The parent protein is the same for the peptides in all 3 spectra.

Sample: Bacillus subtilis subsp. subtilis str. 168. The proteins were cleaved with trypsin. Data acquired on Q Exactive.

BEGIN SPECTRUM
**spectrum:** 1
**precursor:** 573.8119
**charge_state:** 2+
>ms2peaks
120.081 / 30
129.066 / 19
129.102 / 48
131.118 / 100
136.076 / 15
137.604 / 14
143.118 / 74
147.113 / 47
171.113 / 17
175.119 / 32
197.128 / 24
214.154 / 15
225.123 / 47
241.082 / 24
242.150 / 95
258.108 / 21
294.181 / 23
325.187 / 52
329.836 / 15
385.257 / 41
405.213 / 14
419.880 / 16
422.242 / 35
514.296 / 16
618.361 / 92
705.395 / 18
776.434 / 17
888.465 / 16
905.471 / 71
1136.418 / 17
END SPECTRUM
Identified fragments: 242.150: b2; 618.361: y5; 905.471: y8; 325.187: internal PVQ; 129.102: y1-H2O; 225.123: b2-NH3; 147.113: y1; 422.242: y3; 120.081: imm F; 197.128: internal PV; 294.181: y2; 258.108: internal QE; 705.395: y6; 776.434: y7; 214.154: a2; 405.213: y3-NH3
Proposed sequence: IQEASPVQFK, 99%

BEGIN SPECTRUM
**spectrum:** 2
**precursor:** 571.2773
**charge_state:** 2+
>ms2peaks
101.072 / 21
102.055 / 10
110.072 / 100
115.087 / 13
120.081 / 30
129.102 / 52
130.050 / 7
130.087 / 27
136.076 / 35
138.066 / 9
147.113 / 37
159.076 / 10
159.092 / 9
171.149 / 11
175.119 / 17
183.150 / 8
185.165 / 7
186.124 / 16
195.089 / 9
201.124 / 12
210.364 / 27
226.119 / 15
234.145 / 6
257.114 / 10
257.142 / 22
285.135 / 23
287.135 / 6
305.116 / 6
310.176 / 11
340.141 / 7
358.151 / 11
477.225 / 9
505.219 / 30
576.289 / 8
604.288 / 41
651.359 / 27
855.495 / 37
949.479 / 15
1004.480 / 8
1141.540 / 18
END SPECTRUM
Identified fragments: 110.072: imm H; 129.102: y1-H2O; 147.113: y1; 136.076: imm Y; 120.081: imm F; 130.087: y1-NH3; 285.135: b2; 257.142: a2; 1141.540: prec; 310.176: y2; 159.092: imm W; 1004.480: y7
Proposed sequence: HFWTPYYK, 98%

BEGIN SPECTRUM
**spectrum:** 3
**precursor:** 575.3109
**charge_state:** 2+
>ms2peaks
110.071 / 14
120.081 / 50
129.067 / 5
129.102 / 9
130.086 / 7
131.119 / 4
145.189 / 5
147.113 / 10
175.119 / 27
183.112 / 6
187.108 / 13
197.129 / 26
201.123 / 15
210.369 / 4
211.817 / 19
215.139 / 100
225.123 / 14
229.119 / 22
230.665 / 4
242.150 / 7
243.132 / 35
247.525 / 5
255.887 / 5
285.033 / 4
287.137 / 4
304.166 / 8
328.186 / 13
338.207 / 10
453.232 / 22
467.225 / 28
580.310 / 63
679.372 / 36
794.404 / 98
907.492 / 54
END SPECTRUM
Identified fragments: 215.139: a2; 794.404: y6; 580.310: y4; 907.492: y7; 679.372: y5; 243.132: b2; 467.225: y3; 175.119: y1; 229.119: internal ID; 453.232: b4-H2O; 201.123: internal ID-CO; 225.123: b2-H2O; 328.186: internal IDV; 338.207: b3-H2O; 304.166: y2; 287.137: y2-NH3
Proposed sequence: ELIDVLYER, 99%

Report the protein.
Carboxypeptidase 1 (ypwA, P50848).

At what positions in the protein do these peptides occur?
ELIDVLYER (65-73), HFWTPYYK (310-317), IQEASPVQFK (319-328).

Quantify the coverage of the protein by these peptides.
Coverage 5% (27/501 residues).